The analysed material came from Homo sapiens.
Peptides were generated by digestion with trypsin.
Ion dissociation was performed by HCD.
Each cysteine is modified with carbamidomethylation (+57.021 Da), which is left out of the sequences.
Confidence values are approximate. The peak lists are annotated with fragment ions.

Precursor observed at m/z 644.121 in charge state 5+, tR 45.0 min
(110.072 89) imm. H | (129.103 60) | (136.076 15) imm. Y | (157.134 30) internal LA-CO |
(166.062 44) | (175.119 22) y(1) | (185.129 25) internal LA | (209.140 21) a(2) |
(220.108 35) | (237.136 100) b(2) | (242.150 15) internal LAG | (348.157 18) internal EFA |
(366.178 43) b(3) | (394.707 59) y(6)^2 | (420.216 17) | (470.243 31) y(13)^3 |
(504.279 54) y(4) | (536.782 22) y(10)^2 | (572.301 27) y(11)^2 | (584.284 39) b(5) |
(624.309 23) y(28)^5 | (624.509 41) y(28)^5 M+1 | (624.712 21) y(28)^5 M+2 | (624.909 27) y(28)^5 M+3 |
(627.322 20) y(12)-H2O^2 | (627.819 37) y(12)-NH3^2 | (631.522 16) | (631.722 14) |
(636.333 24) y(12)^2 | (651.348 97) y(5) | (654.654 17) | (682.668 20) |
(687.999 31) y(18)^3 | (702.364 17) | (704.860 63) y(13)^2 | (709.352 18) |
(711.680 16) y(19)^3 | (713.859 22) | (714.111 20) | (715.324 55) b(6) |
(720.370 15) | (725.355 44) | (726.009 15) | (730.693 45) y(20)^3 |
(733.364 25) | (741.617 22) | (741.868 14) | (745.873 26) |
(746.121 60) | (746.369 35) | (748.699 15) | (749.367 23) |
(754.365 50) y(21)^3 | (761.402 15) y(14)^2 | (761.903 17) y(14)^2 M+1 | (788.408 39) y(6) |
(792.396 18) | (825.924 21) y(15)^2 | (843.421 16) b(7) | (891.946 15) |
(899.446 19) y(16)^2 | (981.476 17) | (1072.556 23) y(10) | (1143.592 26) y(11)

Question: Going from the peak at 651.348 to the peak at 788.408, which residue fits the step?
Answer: Peak-to-peak difference 137.060; matches histidine (H), residue mass 137.059.

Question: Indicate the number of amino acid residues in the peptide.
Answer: It contains 29 residues.

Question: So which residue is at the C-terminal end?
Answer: Arginine, written R.

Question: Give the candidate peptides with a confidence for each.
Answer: VHEFAMKLAGATYM(ox)EIHQAGGGIHFTVER
Conf.: 0.99
Next best: none